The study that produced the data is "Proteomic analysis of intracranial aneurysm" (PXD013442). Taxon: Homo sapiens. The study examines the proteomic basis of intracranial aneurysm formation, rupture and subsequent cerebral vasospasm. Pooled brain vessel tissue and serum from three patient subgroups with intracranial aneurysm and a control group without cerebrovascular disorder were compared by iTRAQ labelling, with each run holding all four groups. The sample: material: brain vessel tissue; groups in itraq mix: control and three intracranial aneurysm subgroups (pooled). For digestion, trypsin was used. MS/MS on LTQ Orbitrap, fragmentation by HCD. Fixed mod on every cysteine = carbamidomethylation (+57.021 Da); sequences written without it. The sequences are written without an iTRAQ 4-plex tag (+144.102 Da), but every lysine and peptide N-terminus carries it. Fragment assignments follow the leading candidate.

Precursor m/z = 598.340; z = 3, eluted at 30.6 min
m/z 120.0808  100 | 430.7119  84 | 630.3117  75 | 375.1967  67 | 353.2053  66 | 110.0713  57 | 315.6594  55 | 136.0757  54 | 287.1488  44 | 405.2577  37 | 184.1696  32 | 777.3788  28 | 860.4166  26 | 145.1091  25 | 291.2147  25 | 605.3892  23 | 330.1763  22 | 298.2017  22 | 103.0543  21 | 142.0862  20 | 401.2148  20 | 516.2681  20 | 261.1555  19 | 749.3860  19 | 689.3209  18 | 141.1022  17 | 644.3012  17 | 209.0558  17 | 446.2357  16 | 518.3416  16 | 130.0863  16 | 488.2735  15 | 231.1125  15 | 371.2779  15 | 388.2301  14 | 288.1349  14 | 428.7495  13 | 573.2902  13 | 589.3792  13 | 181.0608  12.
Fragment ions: 291.2147: y1, 405.2577: y2, 518.3416: y3, 589.3792: y4, 371.2779: b2, 605.3892: b4, 428.7495: b6^2+, 388.2301: y2-NH3, 110.0713: H immonium, 136.0757: Y immonium, 145.1091: whole tag
ID: IIPHHNYNAAINK 99%
Modified residues: only the fixed ones | Chemical formula: C76[13C]6H129N23[15N]2O20 | Bond coverage: 7 of 12 | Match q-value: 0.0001 | Protein: Coagulation factor IX (F9, P00740) | Location: 299-311 | Protein's organism: Homo sapiens